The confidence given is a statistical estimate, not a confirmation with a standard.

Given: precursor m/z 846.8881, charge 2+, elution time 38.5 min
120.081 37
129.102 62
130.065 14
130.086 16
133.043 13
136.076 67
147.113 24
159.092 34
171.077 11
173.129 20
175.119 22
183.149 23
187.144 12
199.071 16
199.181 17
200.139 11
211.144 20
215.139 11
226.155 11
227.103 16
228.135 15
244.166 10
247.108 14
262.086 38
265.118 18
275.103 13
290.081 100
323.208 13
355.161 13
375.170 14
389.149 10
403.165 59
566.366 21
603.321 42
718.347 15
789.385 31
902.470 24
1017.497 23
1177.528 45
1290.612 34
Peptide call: C(+57.02)EILC(+57.02)DIADSNLGGR
Conf.: very strong, 99%
Molecular formula: C67H113N21O26S2
Mass error: +0.6 ppm
Matched intensity: 49%
Bonds covered: 9 of 14
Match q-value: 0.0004
Peak identities:
mz,ion
290.081,b2
403.165,b3
1177.528,y11
603.321,y6
262.086,a2
1290.612,y12
789.385,y8
902.470,y9
1017.497,y10
175.119,y1
718.347,y7
228.135,internal NL
375.170,a3
133.043,a1
200.139,internal NL-CO
389.149,internal LC(+57.02)D

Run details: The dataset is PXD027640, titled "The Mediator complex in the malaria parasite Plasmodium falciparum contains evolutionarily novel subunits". The biological material was derived from Plasmodium falciparum 3D7. Co-immunoprecipitation of HA-tagged PfMed31 from P. falciparum 3D7 parasites; bound proteins analysed by LC-MS/MS on a Q Exactive. Protease used: trypsin. Analysis was carried out on Q Exactive.